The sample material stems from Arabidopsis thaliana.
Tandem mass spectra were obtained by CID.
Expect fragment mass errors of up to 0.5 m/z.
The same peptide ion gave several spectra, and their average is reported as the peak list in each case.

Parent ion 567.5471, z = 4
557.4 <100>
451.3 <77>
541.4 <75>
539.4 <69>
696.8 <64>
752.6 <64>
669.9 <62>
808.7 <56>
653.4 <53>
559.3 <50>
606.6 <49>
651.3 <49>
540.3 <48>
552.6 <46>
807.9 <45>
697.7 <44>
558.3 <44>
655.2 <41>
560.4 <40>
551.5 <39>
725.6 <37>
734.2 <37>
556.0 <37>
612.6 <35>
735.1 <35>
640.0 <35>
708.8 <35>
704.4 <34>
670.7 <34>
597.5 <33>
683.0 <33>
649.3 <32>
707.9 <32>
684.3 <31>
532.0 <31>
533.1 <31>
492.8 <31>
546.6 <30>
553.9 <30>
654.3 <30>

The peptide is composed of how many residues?
A total of 14 residues.

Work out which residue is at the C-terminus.
It is lysine (K).

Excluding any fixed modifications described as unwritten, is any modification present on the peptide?
Yes, this peptide has an iTRAQ 8-plex tag on the N-terminus and an iTRAQ 8-plex tag on K14.

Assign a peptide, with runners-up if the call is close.
#1 (itraq8)-NFSFEDANHHIAEK(itraq8) | 0.99

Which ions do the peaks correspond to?
  451.3 y1+
  612.6 y8++
  651.3 y3+
  653.4 b3+
  654.3 b3+ iso1
  669.9 y9++
  752.6 b10++
  807.9 y11++

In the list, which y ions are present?
y1, y3, y8, y9 and y11.

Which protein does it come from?
NADH dehydrogenase [ubiquinone] 1 alpha subcomplex subunit 9, mitochondrial (At2g20360, Q9SK66), residues 153 to 166.

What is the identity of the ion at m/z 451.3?
The peak at m/z 451.3 belongs to y1+, i.e. the last residue (K), charge 1+.